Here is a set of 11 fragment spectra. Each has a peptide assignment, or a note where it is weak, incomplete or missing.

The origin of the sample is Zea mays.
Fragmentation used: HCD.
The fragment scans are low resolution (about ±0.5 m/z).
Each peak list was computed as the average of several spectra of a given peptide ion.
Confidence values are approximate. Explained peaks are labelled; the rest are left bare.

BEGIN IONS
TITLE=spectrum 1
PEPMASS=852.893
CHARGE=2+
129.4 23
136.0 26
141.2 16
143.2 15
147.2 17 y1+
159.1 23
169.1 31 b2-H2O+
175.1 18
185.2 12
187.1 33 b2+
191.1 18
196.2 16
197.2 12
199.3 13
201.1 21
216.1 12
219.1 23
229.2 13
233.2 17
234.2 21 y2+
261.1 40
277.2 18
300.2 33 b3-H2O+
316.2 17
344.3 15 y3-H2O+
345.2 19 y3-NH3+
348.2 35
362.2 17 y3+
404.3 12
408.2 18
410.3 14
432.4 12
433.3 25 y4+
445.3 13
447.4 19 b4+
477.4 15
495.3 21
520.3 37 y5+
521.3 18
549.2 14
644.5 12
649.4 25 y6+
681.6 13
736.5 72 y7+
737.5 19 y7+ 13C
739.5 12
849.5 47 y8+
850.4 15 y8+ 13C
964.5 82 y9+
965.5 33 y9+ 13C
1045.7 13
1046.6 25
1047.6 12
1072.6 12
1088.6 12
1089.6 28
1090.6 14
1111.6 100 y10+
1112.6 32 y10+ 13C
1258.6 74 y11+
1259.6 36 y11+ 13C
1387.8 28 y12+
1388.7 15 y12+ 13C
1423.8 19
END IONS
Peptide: VSMEFFDLSESAQSK
Confidence: secure, 99%

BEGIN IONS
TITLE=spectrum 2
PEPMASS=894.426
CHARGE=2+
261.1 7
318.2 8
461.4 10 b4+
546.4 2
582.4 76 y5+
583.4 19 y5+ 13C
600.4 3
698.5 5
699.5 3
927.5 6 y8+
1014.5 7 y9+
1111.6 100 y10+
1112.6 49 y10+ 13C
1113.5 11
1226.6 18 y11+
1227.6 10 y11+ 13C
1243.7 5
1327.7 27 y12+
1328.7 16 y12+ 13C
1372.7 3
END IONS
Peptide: VYVVTDPSDDDPVNPR
Confidence: probable, 90%

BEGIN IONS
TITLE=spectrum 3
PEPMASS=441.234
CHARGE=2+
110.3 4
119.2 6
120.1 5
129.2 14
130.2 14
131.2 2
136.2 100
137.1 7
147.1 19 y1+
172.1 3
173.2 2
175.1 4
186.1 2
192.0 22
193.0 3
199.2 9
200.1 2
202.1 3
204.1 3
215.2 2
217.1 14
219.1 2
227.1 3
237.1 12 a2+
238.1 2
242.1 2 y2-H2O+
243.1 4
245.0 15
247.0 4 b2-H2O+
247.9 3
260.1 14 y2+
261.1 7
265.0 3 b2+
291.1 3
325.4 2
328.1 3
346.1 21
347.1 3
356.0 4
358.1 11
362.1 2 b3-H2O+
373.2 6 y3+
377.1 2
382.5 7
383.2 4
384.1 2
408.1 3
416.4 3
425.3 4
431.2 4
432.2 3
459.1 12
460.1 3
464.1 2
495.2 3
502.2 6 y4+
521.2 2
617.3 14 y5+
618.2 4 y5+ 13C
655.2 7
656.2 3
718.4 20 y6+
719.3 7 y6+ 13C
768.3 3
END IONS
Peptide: YTDELIK
Confidence: secure, 99%

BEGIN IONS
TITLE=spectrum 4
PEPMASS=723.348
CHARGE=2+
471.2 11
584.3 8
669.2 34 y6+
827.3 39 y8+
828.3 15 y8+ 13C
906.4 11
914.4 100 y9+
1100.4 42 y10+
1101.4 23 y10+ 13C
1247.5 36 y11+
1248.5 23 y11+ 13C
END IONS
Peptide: VVFWSSAGTC[Carbamidomethyl]GFK
Confidence: probable, 90%

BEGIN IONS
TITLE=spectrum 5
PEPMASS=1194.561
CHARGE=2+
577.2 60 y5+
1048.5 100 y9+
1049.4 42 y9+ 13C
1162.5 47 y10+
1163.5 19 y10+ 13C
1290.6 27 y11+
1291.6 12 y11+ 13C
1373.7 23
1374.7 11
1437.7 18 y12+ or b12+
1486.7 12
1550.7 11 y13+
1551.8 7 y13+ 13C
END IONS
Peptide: YVATM[Oxidation]QQLM[Oxidation]QNPQFVAMAER
Confidence: probable, 90%

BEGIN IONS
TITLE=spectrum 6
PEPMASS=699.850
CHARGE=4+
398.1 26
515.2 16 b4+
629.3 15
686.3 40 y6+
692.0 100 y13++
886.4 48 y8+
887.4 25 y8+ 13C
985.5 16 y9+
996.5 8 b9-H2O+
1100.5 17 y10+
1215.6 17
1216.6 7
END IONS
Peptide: YTIHLPTSTAEISPGQDVTVTTHDGR
Confidence: uncertain, 60%

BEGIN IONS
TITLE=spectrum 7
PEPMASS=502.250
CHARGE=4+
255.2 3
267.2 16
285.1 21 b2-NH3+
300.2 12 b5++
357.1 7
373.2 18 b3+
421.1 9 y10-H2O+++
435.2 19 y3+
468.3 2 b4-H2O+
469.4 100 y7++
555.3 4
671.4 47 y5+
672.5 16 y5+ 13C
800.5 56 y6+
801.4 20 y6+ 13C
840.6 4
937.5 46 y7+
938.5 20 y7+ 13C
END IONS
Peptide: WDALLEEVIHEHVEMR
Confidence: probable, 90%

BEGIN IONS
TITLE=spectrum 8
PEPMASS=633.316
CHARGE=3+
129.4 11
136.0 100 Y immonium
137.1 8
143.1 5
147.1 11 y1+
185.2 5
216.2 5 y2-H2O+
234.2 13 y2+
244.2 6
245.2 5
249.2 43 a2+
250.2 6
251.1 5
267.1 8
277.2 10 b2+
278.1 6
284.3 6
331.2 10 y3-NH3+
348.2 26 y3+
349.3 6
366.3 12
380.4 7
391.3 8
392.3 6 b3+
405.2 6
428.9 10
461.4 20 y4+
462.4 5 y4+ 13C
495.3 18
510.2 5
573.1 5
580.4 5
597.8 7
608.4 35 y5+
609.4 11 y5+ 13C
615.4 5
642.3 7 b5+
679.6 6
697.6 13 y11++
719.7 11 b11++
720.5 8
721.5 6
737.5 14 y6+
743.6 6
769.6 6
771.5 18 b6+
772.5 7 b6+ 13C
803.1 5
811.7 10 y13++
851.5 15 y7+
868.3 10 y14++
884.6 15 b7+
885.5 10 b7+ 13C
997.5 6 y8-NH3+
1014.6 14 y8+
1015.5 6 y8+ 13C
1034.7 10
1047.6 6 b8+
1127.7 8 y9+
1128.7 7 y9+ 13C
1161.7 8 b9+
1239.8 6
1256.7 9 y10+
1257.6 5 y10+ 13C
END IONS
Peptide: YLDLHELYNEFINSK
Confidence: secure, 99%

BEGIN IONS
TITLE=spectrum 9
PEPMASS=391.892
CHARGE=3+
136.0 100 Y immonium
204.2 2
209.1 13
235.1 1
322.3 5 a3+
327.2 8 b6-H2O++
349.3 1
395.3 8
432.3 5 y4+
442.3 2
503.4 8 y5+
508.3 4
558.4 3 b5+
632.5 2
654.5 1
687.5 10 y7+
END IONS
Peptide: YSVHALAAITK
Confidence: probable, 90%

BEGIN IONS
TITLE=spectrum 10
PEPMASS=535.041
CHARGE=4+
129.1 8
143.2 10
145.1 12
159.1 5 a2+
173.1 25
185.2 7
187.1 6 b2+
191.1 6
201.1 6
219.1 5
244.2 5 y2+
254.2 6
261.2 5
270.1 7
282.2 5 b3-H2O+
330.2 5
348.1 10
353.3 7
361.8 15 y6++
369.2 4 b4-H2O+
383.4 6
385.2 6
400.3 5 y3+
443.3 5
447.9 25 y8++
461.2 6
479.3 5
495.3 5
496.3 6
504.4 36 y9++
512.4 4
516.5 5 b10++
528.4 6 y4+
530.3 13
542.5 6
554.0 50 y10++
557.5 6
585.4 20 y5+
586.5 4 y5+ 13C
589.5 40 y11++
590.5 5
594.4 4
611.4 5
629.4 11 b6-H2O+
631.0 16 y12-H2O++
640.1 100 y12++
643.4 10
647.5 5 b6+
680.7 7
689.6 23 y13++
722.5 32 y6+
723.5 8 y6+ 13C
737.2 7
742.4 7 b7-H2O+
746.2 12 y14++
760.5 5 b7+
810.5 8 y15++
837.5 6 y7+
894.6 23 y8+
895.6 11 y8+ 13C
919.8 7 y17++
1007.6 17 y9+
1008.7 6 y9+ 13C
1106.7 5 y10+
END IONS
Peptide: VSISMELVTAVLGDHGQRPK
Confidence: secure, 99%

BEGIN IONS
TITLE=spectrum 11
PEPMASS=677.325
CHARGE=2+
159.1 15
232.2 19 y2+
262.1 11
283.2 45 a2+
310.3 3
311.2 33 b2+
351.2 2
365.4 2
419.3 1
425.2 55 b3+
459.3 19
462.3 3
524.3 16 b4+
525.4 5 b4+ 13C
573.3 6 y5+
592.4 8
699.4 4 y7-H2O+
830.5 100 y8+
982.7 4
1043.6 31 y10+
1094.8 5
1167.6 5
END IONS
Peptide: YFNVIGSDPEGR
Confidence: probable, 90%